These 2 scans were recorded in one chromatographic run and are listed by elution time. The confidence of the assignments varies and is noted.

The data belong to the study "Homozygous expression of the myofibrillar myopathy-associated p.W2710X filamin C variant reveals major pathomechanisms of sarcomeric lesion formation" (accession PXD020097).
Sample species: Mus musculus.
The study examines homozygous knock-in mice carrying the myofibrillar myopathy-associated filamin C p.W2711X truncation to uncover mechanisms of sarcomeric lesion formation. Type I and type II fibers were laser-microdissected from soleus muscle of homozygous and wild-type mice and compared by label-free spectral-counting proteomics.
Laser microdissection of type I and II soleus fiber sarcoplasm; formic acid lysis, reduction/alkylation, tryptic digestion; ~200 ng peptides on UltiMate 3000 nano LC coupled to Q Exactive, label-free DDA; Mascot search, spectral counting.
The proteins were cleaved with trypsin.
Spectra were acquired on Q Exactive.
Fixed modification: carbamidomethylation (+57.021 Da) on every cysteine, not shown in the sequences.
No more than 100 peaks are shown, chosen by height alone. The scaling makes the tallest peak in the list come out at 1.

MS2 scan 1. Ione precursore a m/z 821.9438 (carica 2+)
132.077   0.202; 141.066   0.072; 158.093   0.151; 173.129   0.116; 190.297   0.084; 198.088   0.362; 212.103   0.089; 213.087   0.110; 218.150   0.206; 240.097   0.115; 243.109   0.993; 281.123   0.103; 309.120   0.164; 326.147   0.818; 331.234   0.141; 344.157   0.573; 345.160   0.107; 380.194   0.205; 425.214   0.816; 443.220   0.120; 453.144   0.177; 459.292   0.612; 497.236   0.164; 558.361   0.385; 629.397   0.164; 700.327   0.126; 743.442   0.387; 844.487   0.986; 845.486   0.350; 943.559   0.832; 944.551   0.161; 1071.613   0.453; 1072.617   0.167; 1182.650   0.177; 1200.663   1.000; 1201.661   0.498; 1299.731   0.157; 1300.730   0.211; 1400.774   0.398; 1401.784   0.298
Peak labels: no ion series assigned
Suggested sequence: not identified

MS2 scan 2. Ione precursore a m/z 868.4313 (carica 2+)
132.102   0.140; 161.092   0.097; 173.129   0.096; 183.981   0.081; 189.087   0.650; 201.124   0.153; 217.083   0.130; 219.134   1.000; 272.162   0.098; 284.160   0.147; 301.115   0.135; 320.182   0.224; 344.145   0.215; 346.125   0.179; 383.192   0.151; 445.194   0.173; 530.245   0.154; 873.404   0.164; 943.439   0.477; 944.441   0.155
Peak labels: no ion series assigned
Suggested sequence: unknown